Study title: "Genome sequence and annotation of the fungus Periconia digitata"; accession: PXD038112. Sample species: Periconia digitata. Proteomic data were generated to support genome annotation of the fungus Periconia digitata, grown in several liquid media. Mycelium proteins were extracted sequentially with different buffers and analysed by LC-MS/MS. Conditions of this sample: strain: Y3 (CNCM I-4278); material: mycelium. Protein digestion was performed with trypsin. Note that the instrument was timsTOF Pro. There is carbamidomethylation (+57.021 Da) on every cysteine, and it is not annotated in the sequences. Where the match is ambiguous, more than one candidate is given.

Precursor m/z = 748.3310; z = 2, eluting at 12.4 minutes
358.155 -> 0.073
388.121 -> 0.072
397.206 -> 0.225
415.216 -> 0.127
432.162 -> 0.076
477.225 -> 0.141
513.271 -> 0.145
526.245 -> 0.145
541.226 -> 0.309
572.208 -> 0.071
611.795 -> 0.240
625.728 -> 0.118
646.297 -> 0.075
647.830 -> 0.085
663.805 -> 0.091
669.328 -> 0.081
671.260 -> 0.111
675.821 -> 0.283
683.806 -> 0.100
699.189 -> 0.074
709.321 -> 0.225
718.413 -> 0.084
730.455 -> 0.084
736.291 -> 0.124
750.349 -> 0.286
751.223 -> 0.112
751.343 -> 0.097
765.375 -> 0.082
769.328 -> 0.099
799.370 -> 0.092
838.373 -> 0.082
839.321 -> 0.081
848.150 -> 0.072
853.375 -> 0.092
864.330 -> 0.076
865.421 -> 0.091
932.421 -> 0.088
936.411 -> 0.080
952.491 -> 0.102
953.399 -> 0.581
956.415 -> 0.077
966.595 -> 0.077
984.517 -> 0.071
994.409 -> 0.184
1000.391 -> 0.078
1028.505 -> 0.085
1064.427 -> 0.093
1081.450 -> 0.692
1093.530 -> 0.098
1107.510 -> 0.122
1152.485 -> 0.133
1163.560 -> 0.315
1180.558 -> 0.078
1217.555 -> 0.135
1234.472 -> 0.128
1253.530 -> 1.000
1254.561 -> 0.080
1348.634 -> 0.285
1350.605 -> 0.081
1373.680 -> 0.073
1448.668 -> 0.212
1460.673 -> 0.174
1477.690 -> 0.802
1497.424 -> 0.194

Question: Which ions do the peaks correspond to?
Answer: 709.321 [y5+] | 838.373 [y6+] | 953.399 [y7+] | 1081.450 [y8+] | 541.226 [y8++] | 1152.485 [y9+] | 1253.530 [y10+] | 683.806 [y11++] | 415.216 [b4+] | 1064.427 [y8-NH3+] | 397.206 [b4-H2O+] | 526.245 [b5-NH3+] | 769.328 [b7-H2O+]

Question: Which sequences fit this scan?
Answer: ELTAQDEQEYNR - near certain

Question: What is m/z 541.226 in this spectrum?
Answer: The peak at m/z 541.226 is assigned to y8++, which represents the last 8 residues (QDEQEYNR), charge 2+.